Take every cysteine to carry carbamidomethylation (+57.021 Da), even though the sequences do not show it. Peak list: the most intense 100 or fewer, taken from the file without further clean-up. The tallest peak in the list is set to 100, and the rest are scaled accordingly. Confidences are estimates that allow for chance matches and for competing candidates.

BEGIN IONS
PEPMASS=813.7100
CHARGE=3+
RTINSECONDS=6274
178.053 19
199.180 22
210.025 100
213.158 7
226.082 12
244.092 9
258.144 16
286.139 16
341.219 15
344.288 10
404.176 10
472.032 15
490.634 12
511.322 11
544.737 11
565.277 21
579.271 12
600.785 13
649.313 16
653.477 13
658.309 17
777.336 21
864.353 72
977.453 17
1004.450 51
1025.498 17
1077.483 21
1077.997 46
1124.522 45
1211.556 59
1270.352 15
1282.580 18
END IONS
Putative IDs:
1. DGIFGIKECHASFLSCDNGVGR, highly likely, 90%
Modifications: only the fixed ones; Monoisotopic mass: 2438.1107 Da; Error: -1.0 ppm; Intensity explained: 43%; Cleavages seen: 7 of 21; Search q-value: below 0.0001; Species: Caenorhabditis elegans; Observed mass: 2438.108 Da; Order taken from the database: D1-I3, F4-H10, C16-R22
Assigned peaks:
- a3, 258.144
- b3, 286.139
- b10 2+, 579.271
- b12-H2O 2+, 649.313
- b12 2+, 658.309
- y7, 777.336
- y8, 864.353
- y9, 977.453
- y19 2+, 1077.483
- y10, 1124.522
- y11, 1211.556
- y12, 1282.580

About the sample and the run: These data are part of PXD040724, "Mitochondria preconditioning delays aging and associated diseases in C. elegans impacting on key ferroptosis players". Organism: Caenorhabditis elegans. The study asks whether mild iron depletion, through frataxin silencing or the iron chelator bipyridine, protects C. elegans against hypoxia-, age- and proteotoxicity-induced neuromuscular decline, possibly by counteracting ferroptosis. Proteomics of worm lysates was used to examine the mechanism. Recorded for this sample: material: whole worms; extract: tryptic digest of worm lysate. Peptides were generated by digestion with trypsin. Analysis was carried out on Q Exactive.